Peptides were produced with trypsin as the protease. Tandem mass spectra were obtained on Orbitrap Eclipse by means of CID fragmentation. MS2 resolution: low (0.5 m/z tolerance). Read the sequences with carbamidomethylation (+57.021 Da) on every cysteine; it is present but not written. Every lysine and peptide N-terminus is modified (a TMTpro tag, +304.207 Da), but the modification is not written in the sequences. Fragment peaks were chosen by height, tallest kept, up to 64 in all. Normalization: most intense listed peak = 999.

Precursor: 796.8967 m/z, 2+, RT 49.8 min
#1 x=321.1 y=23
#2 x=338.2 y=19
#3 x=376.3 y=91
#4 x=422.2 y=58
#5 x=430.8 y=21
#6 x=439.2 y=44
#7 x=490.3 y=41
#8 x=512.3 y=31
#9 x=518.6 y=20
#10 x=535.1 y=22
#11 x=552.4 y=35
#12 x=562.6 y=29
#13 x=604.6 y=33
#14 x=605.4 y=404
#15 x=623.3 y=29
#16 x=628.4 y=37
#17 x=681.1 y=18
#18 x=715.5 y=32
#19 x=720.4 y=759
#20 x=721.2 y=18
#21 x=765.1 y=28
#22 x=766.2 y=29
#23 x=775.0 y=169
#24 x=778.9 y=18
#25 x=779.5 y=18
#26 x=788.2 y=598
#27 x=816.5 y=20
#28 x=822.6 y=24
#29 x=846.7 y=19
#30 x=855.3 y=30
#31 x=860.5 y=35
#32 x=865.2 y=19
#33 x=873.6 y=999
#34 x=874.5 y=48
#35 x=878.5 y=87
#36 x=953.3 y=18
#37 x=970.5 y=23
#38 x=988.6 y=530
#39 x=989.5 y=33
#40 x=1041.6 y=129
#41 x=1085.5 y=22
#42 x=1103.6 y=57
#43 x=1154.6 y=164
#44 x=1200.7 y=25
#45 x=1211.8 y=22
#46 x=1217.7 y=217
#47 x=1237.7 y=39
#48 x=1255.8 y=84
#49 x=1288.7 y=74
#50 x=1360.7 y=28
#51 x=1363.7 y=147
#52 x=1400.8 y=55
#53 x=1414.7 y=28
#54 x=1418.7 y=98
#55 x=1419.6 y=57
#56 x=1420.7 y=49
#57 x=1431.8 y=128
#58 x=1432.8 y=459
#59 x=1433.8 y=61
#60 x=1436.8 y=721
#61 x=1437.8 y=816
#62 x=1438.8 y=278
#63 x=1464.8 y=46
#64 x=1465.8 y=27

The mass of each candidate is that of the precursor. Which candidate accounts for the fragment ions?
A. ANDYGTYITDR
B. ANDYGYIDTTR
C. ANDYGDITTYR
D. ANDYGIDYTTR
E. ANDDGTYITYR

E

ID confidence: 99%
Interpreted peaks:
338.2,y2
376.3,b1
422.2,y3-NH3
439.2,y3
490.3,b2
552.4,y4
605.4,b3
715.5,y5
720.4,b4
788.2,precursor-H2O++
816.5,y6
860.5,b6-H2O
873.6,y7
874.5,y7 13C
878.5,b6
970.5,y8-H2O
988.6,y8
989.5,y8 13C
1041.6,b7
1085.5,y9-H2O
1103.6,y9
1154.6,b8
1217.7,y10
1237.7,b9-H2O
1255.8,b9
1400.8,b10-H2O
1418.7,b10
1419.6,b10 13C